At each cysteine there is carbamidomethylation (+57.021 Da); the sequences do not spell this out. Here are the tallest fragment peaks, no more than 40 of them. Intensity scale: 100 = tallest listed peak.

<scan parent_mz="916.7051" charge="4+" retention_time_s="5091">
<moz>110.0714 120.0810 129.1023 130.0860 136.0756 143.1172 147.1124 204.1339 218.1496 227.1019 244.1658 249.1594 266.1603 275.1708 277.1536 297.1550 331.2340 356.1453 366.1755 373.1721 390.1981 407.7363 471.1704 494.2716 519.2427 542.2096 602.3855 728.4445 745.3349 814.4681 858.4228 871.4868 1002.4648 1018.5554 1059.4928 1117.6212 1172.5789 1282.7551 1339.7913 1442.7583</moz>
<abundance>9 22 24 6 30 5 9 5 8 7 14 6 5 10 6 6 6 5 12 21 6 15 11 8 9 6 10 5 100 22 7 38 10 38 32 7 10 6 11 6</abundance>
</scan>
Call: EKIPGESTQKLSEVAKECSIYLIGGSIPEEDAGK at M+1
Certainty: possible, 60%
Next best: EKIPGESTQ(deam)KLSEVAKECSIYLIGGSIPEEDAGK (unlikely, 30%)
Protein: Omega-amidase NIT2 (NIT2, Q9NQR4)
Organism: Homo sapiens
Neutral mass: 3662.791 Da (M+1 peak)
Annotated peaks (top candidate): 147.1124 y1 | 204.1339 y2 | 275.1708 y3 | 390.1981 y4 | 519.2427 y5 | 745.3349 y7 | 373.1721 y7²⁺ | 858.4228 y8 | 1002.4648 y10 | 1059.4928 y11 | 1172.5789 y12 | 129.1023 y1-H2O | 130.0860 y1-NH3 | 227.1019 int(PE) | 249.1594 int(IY-CO) | 277.1536 int(IY) | 356.1453 int(PEE) | 471.1704 int(PEED) | 542.2096 int(PEEDA) | 136.0756 immonium Y

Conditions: Source species: Homo sapiens. Conditions of this sample: material: liver tissue; method: LC-MS/MS, Q Exactive HF. Fragmentation used: HCD.